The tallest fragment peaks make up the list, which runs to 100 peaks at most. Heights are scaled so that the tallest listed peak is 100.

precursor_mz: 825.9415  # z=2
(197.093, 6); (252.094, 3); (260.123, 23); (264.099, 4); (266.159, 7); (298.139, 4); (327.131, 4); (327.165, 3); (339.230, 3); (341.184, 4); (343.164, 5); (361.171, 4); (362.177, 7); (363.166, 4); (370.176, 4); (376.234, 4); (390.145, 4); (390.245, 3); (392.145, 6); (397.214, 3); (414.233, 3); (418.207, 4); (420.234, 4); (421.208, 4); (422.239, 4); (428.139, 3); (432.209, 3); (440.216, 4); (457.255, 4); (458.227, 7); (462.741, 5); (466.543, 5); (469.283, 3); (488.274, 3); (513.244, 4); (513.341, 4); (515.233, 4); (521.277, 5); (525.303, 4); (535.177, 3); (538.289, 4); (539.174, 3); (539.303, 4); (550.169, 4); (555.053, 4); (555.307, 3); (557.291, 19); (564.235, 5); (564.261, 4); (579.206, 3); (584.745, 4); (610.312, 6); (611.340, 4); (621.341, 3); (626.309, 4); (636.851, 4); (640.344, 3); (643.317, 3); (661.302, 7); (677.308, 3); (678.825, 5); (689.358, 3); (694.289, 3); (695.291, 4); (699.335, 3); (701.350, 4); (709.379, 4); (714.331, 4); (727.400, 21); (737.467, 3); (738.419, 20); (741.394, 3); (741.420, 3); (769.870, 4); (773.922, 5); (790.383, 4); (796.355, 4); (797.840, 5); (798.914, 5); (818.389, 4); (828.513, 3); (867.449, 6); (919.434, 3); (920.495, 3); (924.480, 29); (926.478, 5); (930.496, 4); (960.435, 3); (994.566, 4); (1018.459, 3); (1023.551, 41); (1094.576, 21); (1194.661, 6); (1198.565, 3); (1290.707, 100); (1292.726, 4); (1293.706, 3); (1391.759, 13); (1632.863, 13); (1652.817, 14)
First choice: STATPVAVGESIYSIR - 0.99
Modified residues: none | Elemental formula: C72H119N19O25 | Theoretical neutral mass: 1649.8625 Da | Mass error: +3.6 ppm | Cleavages seen: 9 of 15 | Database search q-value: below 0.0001 | Protein's organism: Brucella abortus | Precursor neutral mass: 1649.868 Da | Order not shown by the fragments: S1-A3, S11-I12, Y13-R16
Ion assignments: 1290.707 y12, 1023.551 y9, 924.480 y8, 260.123 b3, 727.400 b8, 1094.576 y10, 738.419 y6, 557.291 b6, 1391.759 y13, 458.227 b5, 610.312 b7-H2O, 867.449 y7, 521.277 y4-NH3, 343.164 b4-H2O, 462.741 y8^2, 773.922 y15-NH3^2, 709.379 b8-H2O, 636.851 y12-H2O^2, 538.289 y4, 440.216 b5-H2O, 361.171 b4

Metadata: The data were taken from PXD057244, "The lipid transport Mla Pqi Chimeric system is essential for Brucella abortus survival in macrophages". Source species: Brucella abortus. The sample: material: cell lysate; extract: Strep-tag affinity pull-down of MpcA (MagStrep XT beads). Protease used: trypsin. Spectra from timsTOF Pro.